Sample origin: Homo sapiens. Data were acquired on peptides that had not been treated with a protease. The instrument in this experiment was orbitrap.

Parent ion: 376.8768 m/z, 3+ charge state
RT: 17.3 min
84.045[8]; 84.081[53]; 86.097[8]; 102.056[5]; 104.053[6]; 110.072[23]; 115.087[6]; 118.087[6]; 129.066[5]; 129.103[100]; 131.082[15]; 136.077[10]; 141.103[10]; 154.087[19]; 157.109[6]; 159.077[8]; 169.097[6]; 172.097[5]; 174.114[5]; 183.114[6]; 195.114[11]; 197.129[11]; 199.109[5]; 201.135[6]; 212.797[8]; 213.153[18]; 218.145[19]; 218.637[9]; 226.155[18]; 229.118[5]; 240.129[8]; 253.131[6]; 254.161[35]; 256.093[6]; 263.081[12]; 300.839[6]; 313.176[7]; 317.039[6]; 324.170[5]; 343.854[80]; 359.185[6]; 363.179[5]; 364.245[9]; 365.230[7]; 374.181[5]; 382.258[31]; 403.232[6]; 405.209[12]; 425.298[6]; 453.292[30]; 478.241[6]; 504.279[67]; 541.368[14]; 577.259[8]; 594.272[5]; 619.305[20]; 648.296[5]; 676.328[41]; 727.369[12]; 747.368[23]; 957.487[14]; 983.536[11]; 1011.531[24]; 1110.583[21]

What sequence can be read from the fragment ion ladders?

Precursor m/z = 376.8768, charge = 3+, neutral mass = 1127.609 Da.

y ladder (C-terminus first), start = water + proton (19.018):
y1 118.087: +99.069 = V
y3 403.232: +285.145 = tentatively E + R, or V + W, order unknown
y4 504.279: +101.047 = T
y5 619.305: +115.026 = D
y6 676.328: +57.023 = G
y7 747.368: +71.040 = A
End of the y ladder to MH+: 381.25 = an unassigned stretch

b series, read from the N-terminus, starting from a proton (1.007):
b2 254.161: +253.154 = tentatively P + R, order unknown
b3 382.258: +128.097 = K
b4 453.292: +71.034 = A
b ion 1011.531: +558.239 = an unassigned stretch
Last b ion to whole peptide (MH+, less water): 99.07 = V

Reading, N- to C-terminus: [253.154 Da]KAGDT[285.145 Da]V (unresolved stretches are given as masses).

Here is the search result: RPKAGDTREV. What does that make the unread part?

Gap 253.154 -> RP (253.154)
Gap 285.145 -> RE (285.144)
Whole peptide: calculated 1127.605 Da, measured 1127.609.

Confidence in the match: secure, 99%
Fragment assignments:
84.045 imm E-H2O
84.081 imm K-NH3
102.056 imm E
118.087 y1
218.145 b4-H2O++
218.637 b4-NH3++
229.118 y2-H2O
254.161 b2
313.176 b6++
364.245 b3-H2O
365.230 b3-NH3
374.181 y7++
382.258 b3
403.232 y3
425.298 a4
453.292 b4
504.279 y4
619.305 y5
676.328 y6
747.368 y7
983.536 a9
1011.531 b9